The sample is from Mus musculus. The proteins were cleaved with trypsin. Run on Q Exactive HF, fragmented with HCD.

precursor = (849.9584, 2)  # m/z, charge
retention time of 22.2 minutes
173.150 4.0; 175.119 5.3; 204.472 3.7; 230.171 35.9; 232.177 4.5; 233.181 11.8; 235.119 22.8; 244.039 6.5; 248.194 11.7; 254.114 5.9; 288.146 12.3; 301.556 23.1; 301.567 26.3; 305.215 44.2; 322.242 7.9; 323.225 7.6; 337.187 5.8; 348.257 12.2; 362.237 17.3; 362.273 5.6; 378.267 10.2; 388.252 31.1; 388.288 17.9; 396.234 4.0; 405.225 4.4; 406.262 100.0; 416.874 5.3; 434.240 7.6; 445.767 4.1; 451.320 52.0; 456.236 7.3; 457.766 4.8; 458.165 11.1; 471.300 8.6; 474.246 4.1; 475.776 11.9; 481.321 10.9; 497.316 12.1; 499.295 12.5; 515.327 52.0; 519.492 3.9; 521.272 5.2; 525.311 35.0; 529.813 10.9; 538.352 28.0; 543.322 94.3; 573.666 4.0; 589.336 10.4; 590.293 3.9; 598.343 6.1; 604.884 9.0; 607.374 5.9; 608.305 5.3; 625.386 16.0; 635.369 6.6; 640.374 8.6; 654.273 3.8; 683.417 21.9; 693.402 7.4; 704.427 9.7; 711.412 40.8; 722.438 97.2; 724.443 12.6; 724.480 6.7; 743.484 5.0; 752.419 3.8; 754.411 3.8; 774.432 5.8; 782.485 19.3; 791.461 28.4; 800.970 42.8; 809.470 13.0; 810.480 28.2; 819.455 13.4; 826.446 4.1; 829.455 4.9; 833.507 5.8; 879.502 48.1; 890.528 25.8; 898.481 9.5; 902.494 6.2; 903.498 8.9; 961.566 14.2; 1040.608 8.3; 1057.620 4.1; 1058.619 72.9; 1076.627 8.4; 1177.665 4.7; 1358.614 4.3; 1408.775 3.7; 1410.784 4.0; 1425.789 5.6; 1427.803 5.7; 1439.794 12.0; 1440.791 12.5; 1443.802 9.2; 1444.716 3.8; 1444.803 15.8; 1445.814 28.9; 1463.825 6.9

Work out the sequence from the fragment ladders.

The 2+ precursor at m/z 849.9584 corresponds to a neutral mass of 1697.902 Da.

For the y series, read from the C-terminus and start from water plus a proton (19.018):
y1 451.320: +432.302 = K(+304.21)
y2 538.352: +87.032 = S
y3 625.386: +87.034 = S
y4 722.438: +97.052 = P
Subtracting the last y ion from MH+: 976.47 = an unread stretch

From a start of one proton (1.007), the b ions read from the N-terminal end:
b1 406.262: +405.255 = T with the terminal +304.21
b2 543.322: +137.060 = H
b3 640.374: +97.052 = P
b4 711.412: +71.038 = A
b5 810.480: +99.068 = V

Given the precursor mass, the b ion at 810.480 and the y ion at 722.438 break bonds that are 167.00 apart: S(+79.97)

Matched to [+304.2071]-THPAVS[+79.9663]PSSK[+304.2071], 1697.900 Da calc.

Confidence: almost certain
What each peak is: 451.320: y1, 538.352: y2, 625.386: y3, 722.438: y4, 406.262: b1, 543.322: b2, 640.374: b3, 711.412: b4, 810.480: b5, 607.374: y3-H2O, 704.427: y4-H2O, 791.461: y5-H3PO4, 396.234: y5-H3PO4++, 890.528: y6-H3PO4, 445.767: y6-H3PO4++, 961.566: y7-H3PO4, 521.272: y7-H2O++, 1058.619: y8-H3PO4, 529.813: y8-H3PO4++, 598.343: y9-H3PO4++, 525.311: b2-H2O, 693.402: b4-H2O, 879.502: b6-H3PO4, 378.267: a1, 515.327: a2, 683.417: a4, 782.485: a5, 800.970: parent-H3PO4++, 235.119: internal HP, 405.225: internal HPAV, 305.215: tag ion